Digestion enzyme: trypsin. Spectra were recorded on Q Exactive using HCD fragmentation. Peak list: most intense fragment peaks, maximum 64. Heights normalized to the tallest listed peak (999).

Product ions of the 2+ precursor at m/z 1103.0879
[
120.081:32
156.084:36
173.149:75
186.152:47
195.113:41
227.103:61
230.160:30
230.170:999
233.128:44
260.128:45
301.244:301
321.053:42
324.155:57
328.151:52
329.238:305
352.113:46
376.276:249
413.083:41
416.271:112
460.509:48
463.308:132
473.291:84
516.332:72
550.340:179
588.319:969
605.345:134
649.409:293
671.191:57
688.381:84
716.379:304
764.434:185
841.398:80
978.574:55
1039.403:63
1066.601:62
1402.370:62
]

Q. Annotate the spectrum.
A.
376.276 → y_1+ +K[TMT6plex]
463.308 → y_2+ +S
550.340 → y_3+ +S
649.409 → y_4+ +V
764.434 → y_5+ +D
978.574 → y_7+ +TI
329.238 → b_1+ +[TMT6plex]-V
416.271 → b_2+ +S
473.291 → b_3+ +G
588.319 → b_4+ +D
716.379 → b_5+ +Q
301.244 → a_1+
688.381 → a_5+
195.113 → internal PP
227.103 → internal PE
324.155 → internal PPE
328.151 → internal PET
230.170 → cleaved tag

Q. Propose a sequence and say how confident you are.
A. {"[TMT6plex]-VSGDQPPETSTIDVSSK[TMT6plex]": "high"}

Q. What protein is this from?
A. UDP-glucuronate decarboxylase (KIW84_074518, A0A9D4VSL6, Pisum sativum), residues 313 to 329.